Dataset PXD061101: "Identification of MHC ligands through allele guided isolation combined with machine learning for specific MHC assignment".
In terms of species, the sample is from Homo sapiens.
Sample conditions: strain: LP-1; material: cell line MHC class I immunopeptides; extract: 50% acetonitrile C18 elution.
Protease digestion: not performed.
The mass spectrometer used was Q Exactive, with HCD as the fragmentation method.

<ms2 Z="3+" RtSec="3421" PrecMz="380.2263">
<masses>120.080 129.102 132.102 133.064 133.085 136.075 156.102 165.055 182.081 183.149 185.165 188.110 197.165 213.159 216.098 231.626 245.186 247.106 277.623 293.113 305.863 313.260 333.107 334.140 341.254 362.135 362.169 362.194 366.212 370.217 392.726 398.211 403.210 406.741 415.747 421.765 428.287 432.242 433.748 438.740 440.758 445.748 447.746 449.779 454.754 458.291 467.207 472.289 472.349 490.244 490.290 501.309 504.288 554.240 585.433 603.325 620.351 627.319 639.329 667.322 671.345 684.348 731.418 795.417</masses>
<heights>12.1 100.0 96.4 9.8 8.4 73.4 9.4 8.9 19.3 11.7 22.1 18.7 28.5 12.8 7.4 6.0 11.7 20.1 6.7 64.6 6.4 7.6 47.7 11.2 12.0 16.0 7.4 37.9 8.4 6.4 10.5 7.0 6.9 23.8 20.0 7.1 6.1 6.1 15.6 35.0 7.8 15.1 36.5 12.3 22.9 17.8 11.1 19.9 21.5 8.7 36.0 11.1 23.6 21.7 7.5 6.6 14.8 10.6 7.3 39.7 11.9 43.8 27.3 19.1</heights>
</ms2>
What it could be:
  M[Oxidation]RYSLKVLL - almost certain
Modified residues: oxidation on M1
Molecular formula: C52H91N13O13S
Intensity explained: 37%
Backbone bonds with an ion: 6 of 8
Protein match: Carnitine O-palmitoyltransferase 1, liver isoform (CPT1A, P50416)
Organism: Homo sapiens
Fragment matches: 132.102 y1; 245.186 y2; 472.349 y4; 585.433 y5; 467.207 b3; 554.240 b4; 277.623 b4²⁺; 667.322 b5; 795.417 b6; 398.211 b6²⁺; 447.746 b7²⁺; 504.288 b8²⁺; 403.210 b3-CH4SO; 490.244 b4-CH4SO; 603.325 b5-CH4SO; 731.418 b6-CH4SO; 438.740 b7-H2O²⁺; 639.329 a5; 341.254 internal LKV; 428.287 internal SLKV; 136.075 immonium Y